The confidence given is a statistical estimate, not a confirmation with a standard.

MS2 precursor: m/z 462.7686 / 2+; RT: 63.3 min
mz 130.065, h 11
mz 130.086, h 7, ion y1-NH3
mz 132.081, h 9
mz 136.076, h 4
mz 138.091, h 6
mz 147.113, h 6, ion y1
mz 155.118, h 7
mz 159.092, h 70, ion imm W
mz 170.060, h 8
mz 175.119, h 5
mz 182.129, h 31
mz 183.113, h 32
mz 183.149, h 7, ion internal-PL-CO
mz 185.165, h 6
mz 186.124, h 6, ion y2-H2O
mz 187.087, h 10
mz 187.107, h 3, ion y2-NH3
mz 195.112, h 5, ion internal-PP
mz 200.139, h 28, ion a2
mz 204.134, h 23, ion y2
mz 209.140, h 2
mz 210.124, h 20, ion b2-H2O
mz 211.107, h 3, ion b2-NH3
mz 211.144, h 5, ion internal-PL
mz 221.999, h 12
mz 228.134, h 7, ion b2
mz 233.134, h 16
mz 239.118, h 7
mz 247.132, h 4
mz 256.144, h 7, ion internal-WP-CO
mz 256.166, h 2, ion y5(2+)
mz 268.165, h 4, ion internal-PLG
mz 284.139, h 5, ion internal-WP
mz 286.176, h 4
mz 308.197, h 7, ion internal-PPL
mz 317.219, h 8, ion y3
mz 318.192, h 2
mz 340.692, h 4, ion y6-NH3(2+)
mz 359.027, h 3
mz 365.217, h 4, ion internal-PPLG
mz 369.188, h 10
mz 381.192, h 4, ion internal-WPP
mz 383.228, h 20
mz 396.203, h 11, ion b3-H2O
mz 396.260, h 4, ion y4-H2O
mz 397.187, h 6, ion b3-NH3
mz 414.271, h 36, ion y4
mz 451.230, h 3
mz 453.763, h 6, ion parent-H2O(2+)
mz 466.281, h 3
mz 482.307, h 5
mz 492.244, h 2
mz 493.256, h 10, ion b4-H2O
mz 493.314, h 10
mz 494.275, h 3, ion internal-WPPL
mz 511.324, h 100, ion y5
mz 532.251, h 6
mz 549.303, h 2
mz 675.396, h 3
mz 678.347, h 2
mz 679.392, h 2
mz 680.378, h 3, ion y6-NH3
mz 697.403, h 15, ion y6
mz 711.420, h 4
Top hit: QVWPPLGK, probability 99%
Modifications: none | Monoisotopic mass: 923.5229 Da | Precursor error: -0.3 ppm | Cleavages seen: 6 of 7 | Peptide ends: one end was not made by the enzyme | Order not fixed by the main ion series: Q1-V2

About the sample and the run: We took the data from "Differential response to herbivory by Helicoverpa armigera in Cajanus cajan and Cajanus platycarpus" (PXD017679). Sample: Cajanus cajan. Sample details: material: leaf. Digested with trypsin. Spectra were acquired on Q Exactive HF.